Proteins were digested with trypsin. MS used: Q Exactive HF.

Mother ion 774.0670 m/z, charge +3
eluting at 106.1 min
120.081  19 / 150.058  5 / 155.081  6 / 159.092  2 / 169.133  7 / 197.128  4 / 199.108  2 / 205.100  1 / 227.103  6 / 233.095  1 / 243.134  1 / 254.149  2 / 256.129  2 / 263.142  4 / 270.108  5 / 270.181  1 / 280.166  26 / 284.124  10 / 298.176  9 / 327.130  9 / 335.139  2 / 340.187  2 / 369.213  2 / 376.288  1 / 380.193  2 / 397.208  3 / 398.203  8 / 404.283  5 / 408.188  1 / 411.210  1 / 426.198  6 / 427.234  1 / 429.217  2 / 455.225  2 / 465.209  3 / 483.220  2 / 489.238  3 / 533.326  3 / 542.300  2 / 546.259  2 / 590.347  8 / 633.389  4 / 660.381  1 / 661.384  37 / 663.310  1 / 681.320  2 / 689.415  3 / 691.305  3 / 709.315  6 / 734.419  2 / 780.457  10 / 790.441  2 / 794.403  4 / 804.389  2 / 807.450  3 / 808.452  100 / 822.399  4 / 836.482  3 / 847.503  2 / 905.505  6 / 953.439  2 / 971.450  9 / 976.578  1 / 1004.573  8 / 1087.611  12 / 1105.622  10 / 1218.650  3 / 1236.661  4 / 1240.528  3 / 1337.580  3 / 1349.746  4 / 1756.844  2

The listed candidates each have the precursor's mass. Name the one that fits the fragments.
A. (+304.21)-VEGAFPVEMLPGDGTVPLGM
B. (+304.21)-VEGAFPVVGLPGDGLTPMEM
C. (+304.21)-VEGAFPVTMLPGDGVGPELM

C; (+304.21)-VEGAFPVTMLPGDGVGPELM. Matched ions (b and y): 8 for A, 8 for B and 15 for C.

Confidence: secure, 99%
Ions assigned: 120.081 [immonium F] | 150.058 [y_1+] | 155.081 [PG internal] | 169.133 [PV-CO internal] | 197.128 [PV internal] | 199.108 [PE-CO internal] | 205.100 [TM-CO internal] | 227.103 [PE internal] | 233.095 [TM internal] | 243.134 [EL internal] | 254.149 [VGP internal] | 263.142 [y_2+] | 270.108 [PGD internal] | 280.166 [PVT-H2O internal] | 284.124 [GPE internal] | 298.176 [PVT internal] | 327.130 [PGDG internal] | 340.187 [PEL internal] | 376.288 [a_1+] | 397.208 [GPEL internal] | 404.283 [b_1+] | 426.198 [PGDGV internal] | 429.217 [PVTM internal] | 483.220 [PGDGVG internal] | 489.238 [y_4+] | 533.326 [b_2+] | 542.300 [PVTML internal] | 546.259 [y_5+] | 590.347 [b_3+] | 633.389 [a_4+] | 661.384 [b_4+] | 780.457 [a_5+] | 790.441 [b_5-H2O+] | 808.452 [b_5+] | 905.505 [b_6+] | 953.439 [y_10-H2O+] | 971.450 [y_10+] | 976.578 [a_7+] | 1004.573 [b_7+] | 1087.611 [b_8-H2O+] | 1105.622 [b_8+] | 1218.650 [b_9-H2O+] | 1236.661 [b_9+] | 1349.746 [b_10+]